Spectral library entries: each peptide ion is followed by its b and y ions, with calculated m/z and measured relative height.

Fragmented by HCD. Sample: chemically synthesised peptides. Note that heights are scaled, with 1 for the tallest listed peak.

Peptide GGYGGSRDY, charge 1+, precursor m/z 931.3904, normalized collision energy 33
278.114(0.09) (b3)
297.108(0.11) (y2)
335.135(0.10) (b4)
392.156(0.14) (b5)
453.209(0.11) (y3)
479.188(0.08) (b6)
635.290(0.59) (b7)
654.284(0.16) (y6)
750.317(1.00) (b8)
817.348(0.10) (y7)

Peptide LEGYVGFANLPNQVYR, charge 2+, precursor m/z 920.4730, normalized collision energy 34
175.119(0.42) (y1)
243.134(0.54) (b2)
300.155(0.69) (b3)
338.182(0.20) (y2)
437.251(0.08) (y3)
463.219(0.09) (b4)
679.352(0.06) (y5)
776.405(1.00) (y6)
889.489(0.21) (y7)
1003.532(0.30) (y8)
1074.569(0.42) (y9)
1221.637(0.23) (y10)
1278.659(0.88) (y11)
1377.727(0.30) (y12)

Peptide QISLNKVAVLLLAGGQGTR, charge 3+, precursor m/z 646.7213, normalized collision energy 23
175.119(0.02) (y1)
242.150(0.02) (b2)
276.167(0.01) (y2)
333.188(0.02) (y3)
380.209(0.03) (y8(2+))
436.751(0.02) (y9(2+))
461.247(0.02) (y4)
477.293(0.02) (b9(2+))
493.293(0.01) (y10(2+))
518.268(0.09) (y5)
533.835(0.14) (b10(2+))
556.309(0.01) (b5)
575.290(0.43) (y6)
590.377(0.23) (b11(2+))
646.327(1.00) (y7)
682.437(0.08) (b13(2+))
710.948(0.01) (b14(2+))
759.411(0.14) (y8)
783.472(0.02) (b7)
849.007(0.02) (y17(2+))
872.495(0.06) (y9)
953.578(0.03) (b9)
985.579(0.02) (y10)
1179.746(0.02) (b11)

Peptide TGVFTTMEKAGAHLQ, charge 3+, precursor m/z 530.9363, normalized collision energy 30
147.076(0.14) (y1)
159.076(0.35) (b2)
258.145(0.21) (b3)
260.160(0.15) (y2)
362.709(0.02) (y7(2+))
397.219(0.06) (y3)
405.213(0.04) (b4)
427.230(0.01) (y8(2+))
468.257(0.02) (y4)
492.750(0.06) (y9(2+))
506.261(0.01) (b5)
525.278(0.13) (y5)
543.274(0.22) (y10(2+))
593.798(0.44) (y11(2+))
596.315(0.14) (y6)
607.309(0.01) (b6)
666.324(0.01) (b13(2+))
667.332(1.00) (y12(2+))
716.866(0.21) (y13(2+))
724.410(0.11) (y7)
738.349(0.01) (b7)
745.377(0.25) (y14(2+))
853.453(0.10) (y8)
867.392(0.01) (b8)
984.493(0.07) (y9)
1085.541(0.07) (y10)
1186.589(0.03) (y11)
1333.657(0.01) (y12)

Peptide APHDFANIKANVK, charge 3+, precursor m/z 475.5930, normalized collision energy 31
147.113(0.47) (y1)
169.097(0.26) (b2)
216.134(0.01) (y4(2+))
246.181(0.15) (y2)
280.182(0.11) (y5(2+))
284.629(0.01) (b5(2+))
306.156(0.19) (b3)
336.724(0.12) (y6(2+))
360.224(0.12) (y3)
377.169(0.02) (b7(2+))
393.745(0.08) (y7(2+))
421.183(0.08) (b4)
429.264(0.11) (y8(2+))
431.261(0.76) (y4)
502.798(0.17) (y9(2+))
533.277(0.08) (b10(2+))
559.356(0.72) (y5)
560.311(0.57) (y10(2+))
568.251(0.13) (b5)
590.299(0.10) (b11(2+))
628.841(1.00) (y11(2+))
639.289(0.08) (b6)
639.833(0.03) (b12(2+))
672.440(0.13) (y6)
677.367(0.10) (y12(2+))
753.331(0.17) (b7)
786.483(0.11) (y7)
857.520(0.07) (y8)
866.416(0.07) (b8)
1004.589(0.10) (y9)
1119.616(0.07) (y10)

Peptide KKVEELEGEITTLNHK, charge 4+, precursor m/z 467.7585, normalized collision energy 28
129.102(1.00) (b2(2+))
147.113(0.29) (y1)
256.153(0.04) (y4(2+))
257.197(0.03) (b2)
276.164(0.02) (y7(3+))
284.172(0.12) (y2)
306.677(0.13) (y5(2+))
307.679(0.03) (b5(2+))
357.201(0.27) (y6(2+))
364.221(0.08) (b6(2+))
398.215(0.23) (y3)
413.743(0.12) (y7(2+))
418.894(0.04) (y11(3+))
419.563(0.05) (b11(3+))
428.742(0.06) (b7(2+))
457.253(0.13) (b8(2+))
478.264(0.03) (y8(2+))
506.775(0.37) (y9(2+))
511.299(0.32) (y4)
521.774(0.44) (b9(2+))
571.296(0.23) (y10(2+))
578.316(0.12) (b10(2+))
580.644(0.03) (y15(3+))
612.346(0.55) (y5)
614.351(0.14) (b5)
627.838(0.07) (y11(2+))
628.840(0.06) (b11(2+))
692.359(0.14) (y12(2+))
713.394(0.48) (y6)
826.478(0.05) (y7)
856.477(0.03) (b7)
913.499(0.03) (b8)
1012.542(0.02) (y9)
1042.542(0.13) (b9)

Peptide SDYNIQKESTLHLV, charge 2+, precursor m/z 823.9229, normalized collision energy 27
203.066(0.03) (b2)
231.170(0.05) (y2)
366.130(0.07) (b3)
368.229(0.28) (y3)
480.173(0.22) (b4)
481.313(0.04) (y4)
582.361(0.03) (y5)
584.340(0.03) (y10(2+))
593.257(0.17) (b5)
641.362(0.08) (y11(2+))
669.393(0.10) (y6)
708.841(1.00) (b12(2+))
721.315(0.05) (b6)
722.893(0.32) (y12(2+))
765.383(0.60) (b13(2+))
780.407(0.04) (y13(2+))
798.436(0.11) (y7)
926.531(0.14) (y8)
978.453(0.05) (b8)
1054.589(0.20) (y9)
1065.485(0.03) (b9)
1166.532(0.04) (b10)
1167.673(0.06) (y10)
1279.616(0.21) (b11)
1281.716(0.04) (y11)
1416.675(0.02) (b12)

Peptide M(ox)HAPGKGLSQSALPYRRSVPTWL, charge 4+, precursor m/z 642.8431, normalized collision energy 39
132.102(0.15) (y1)
227.099(0.03) (b4(2+))
285.102(1.00) (b2)
299.153(0.02) (b9(3+))
318.181(0.28) (y2)
348.168(0.02) (b7(2+))
356.139(0.76) (b3)
393.221(0.11) (y9(3+))
419.229(0.03) (y3)
510.213(0.06) (b5)
516.282(0.25) (y4)
615.350(0.10) (y5)
637.854(0.12) (y10(2+))
644.355(0.02) (y17(3+))
687.053(0.02) (y18(3+))
694.396(0.09) (y11(2+))
717.381(0.12) (b20(3+))
729.914(0.16) (y12(2+))
738.411(0.15) (y20(3+))
762.090(0.03) (y21(3+))
773.430(0.50) (y13(2+))
837.460(0.30) (y14(2+))
858.483(0.07) (y7)
880.976(0.76) (y15(2+))
937.518(0.14) (y16(2+))
966.029(0.52) (y17(2+))
1030.076(0.08) (y18(2+))
1058.587(0.25) (y19(2+))
1107.113(0.10) (y20(2+))
1274.700(0.04) (y10)

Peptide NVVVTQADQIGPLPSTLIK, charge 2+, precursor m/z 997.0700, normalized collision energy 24
147.113(0.05) (y1)
214.119(0.21) (b2)
260.197(0.06) (y2)
313.187(0.45) (b3)
373.281(0.04) (y3)
412.255(0.22) (b4)
474.329(0.06) (y4)
513.303(0.09) (b5)
561.361(0.02) (y5)
641.362(0.06) (b6)
641.374(0.06) (y12(2+))
658.413(0.52) (y6)
712.399(0.14) (b7)
771.497(0.01) (y7)
791.446(0.05) (y15(2+))
827.426(0.05) (b8)
840.980(0.03) (y16(2+))
868.550(0.24) (y8)
890.514(0.02) (y17(2+))
925.572(1.00) (y9)
955.484(0.16) (b9)
1038.656(0.21) (y10)
1068.568(0.34) (b10)
1125.590(0.07) (b11)
1166.714(0.08) (y11)
1281.741(0.20) (y12)
1335.727(0.10) (b13)
1352.778(0.22) (y13)
1480.837(0.12) (y14)
1581.885(0.23) (y15)
1680.953(0.08) (y16)
1780.021(0.02) (y17)

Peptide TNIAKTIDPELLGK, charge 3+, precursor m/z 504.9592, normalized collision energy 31
147.113(0.08) (y1)
204.134(0.26) (y2)
215.655(0.01) (y4(2+))
216.098(0.89) (b2)
317.218(0.22) (y3)
328.703(0.70) (y6(2+))
386.216(0.06) (y7(2+))
400.219(0.03) (b4)
429.240(0.03) (b8(2+))
430.302(0.24) (y4)
493.282(0.03) (y9(2+))
528.314(0.05) (b5)
557.329(0.27) (y10(2+))
559.345(0.14) (y5)
592.848(0.39) (y11(2+))
629.362(0.07) (b6)
649.390(0.40) (y12(2+))
655.372(0.01) (b12(2+))
656.398(1.00) (y6)
706.411(0.17) (y13(2+))
742.446(0.01) (b7)
771.425(0.22) (y7)
857.473(0.06) (b8)
884.509(0.12) (y8)
985.556(0.29) (y9)
1083.568(0.01) (b10)
1113.651(0.04) (y10)
1184.688(0.02) (y11)

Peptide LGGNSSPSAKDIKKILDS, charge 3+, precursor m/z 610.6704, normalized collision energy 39
106.050(0.20) (y1)
171.113(1.00) (b2)
221.077(0.30) (y2)
228.134(0.29) (b3)
334.161(0.13) (y3)
342.177(0.04) (b4)
408.763(0.09) (y7(2+))
447.245(0.07) (y4)
450.233(0.08) (b10(2+))
530.324(0.04) (y9(2+))
565.843(0.05) (y10(2+))
575.340(0.30) (y5)
609.359(0.15) (y11(2+))
657.885(0.54) (y12(2+))
692.383(0.30) (b14(2+))
701.401(0.17) (y13(2+))
703.435(0.24) (y6)
744.917(0.12) (y14(2+))
748.925(0.09) (b15(2+))
801.938(0.03) (y15(2+))
816.519(0.14) (y7)
830.449(0.06) (y16(2+))
858.960(0.14) (y17(2+))
931.546(0.11) (y8)
1014.485(0.11) (b11)
1059.641(0.09) (y9)
1130.678(0.06) (y10)
1217.710(0.06) (y11)
1314.763(0.19) (y12)